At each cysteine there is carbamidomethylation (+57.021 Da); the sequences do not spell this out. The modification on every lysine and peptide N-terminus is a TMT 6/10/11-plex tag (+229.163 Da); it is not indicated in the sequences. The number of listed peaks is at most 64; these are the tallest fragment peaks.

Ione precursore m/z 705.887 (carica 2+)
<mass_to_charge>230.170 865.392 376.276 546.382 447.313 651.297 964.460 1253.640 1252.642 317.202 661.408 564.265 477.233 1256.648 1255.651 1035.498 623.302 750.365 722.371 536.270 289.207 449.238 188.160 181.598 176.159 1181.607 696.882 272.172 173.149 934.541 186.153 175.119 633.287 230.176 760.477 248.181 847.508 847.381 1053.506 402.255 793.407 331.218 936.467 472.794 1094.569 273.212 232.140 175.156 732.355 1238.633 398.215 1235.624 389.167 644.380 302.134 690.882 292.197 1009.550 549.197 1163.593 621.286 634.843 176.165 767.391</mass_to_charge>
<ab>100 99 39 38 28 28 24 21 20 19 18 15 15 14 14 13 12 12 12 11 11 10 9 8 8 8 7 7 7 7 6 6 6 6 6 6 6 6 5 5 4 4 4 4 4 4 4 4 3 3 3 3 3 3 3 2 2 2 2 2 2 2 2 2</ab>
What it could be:
1. SCSSVDVAK	almost certain, 99%
Calculated mass: 1409.7590 Da
Backbone bonds with an ion: 8 of 8
Species: Rattus norvegicus
Precursor neutral mass: 1409.759 Da
Order taken from the database: none
Annotation: 376.276 -> y1 +K; 447.313 -> y2 +A; 546.382 -> y3 +V; 661.408 -> y4 +D; 760.477 -> y5 +V; 847.508 -> y6 +S; 934.541 -> y7 +S; 1094.569 -> y8 +C; 317.202 -> b1 +S; 477.233 -> b2 +C; 564.265 -> b3 +S; 651.297 -> b4 +S; 750.365 -> b5 +V; 865.392 -> b6 +D; 964.460 -> b7 +V; 1035.498 -> b8 +A; 644.380 -> y4-NH3; 633.287 -> b4-H2O; 732.355 -> b5-H2O; 847.381 -> b6-H2O; 289.207 -> a1; 449.238 -> a2; 536.270 -> a3; 623.302 -> a4; 722.371 -> a5; 936.467 -> a7; 696.882 -> prec-H2O^2; 302.134 -> internal SVD; 389.167 -> internal SSVD; 230.170 -> whole tag

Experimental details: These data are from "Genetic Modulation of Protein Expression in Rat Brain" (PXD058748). This sample is of Rattus norvegicus origin. Sample conditions: material: whole brain. The peptides result from digestion with trypsin. Spectra from Orbitrap Fusion, fragmentation method HCD.